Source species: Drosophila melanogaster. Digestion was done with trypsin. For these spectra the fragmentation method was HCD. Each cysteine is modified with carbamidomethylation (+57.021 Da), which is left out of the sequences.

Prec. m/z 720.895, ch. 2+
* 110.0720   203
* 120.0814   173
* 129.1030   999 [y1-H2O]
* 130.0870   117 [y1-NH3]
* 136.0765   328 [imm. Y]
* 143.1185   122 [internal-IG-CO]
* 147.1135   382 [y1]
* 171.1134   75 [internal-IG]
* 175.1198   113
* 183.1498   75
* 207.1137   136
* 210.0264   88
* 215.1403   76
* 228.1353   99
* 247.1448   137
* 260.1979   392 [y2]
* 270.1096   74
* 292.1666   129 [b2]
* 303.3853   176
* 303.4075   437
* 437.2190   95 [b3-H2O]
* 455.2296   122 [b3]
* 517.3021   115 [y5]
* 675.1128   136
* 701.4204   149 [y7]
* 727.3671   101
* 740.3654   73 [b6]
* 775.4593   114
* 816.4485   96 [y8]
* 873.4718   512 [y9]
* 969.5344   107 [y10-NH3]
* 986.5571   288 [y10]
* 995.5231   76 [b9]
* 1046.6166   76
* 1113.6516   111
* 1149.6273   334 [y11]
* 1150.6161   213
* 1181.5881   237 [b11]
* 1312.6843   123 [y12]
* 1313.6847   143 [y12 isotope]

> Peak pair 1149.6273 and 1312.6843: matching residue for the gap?
A difference of 163.0570 is observed; it matches tyrosine (Y), residue mass 163.0633.

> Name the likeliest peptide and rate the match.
{"KYYIGDLAAADIK": 0.99}

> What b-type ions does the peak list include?
b2, b3, b6, b9 and b11.

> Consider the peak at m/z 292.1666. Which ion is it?
That peak, m/z 292.1666, is b2: the first 2 residues (KY), charge 1+.

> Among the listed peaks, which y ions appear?
y1, y2, y5, y7, y8, y9, y10, y11 and y12.

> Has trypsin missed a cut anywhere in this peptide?
n = 1; after K1.